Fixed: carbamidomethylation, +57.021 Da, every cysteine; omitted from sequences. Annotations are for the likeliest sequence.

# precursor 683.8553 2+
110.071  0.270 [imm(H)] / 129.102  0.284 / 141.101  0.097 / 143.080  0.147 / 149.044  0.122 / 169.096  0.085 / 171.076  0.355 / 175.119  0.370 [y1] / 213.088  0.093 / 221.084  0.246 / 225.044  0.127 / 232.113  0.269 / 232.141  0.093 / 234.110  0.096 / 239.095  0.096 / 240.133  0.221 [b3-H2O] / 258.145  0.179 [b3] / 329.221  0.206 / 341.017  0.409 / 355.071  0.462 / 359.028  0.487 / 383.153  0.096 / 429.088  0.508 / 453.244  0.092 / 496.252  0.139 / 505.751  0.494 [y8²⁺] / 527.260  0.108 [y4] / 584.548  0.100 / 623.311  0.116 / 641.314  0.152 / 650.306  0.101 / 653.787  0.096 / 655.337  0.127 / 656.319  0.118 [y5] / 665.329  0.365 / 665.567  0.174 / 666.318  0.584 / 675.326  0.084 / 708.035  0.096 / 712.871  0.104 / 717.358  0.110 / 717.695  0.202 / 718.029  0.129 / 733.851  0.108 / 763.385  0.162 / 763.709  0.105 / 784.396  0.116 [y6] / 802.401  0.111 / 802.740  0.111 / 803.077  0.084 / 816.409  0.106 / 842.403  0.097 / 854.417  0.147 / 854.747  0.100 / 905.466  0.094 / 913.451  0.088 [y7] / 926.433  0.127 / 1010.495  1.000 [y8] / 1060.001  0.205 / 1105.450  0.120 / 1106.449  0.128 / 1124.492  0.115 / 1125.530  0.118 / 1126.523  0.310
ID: ISGVPEKENHTR
Chance of being right: 0.99
Chemical formula: C57H95N19O20 | Mass error: -2.9 ppm | Backbone bonds with an ion: 7 of 11 | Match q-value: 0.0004 | Species: Bos taurus

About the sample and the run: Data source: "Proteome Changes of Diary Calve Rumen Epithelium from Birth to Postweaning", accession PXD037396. In terms of species, the sample is from Bos taurus. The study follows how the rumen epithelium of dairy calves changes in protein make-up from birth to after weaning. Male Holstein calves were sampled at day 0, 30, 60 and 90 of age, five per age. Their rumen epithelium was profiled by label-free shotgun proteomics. The sample: strain: Holstein; material: rumen epithelium. Cleavage enzyme: trypsin. Fragmentation: HCD; instrument: Q Exactive HF.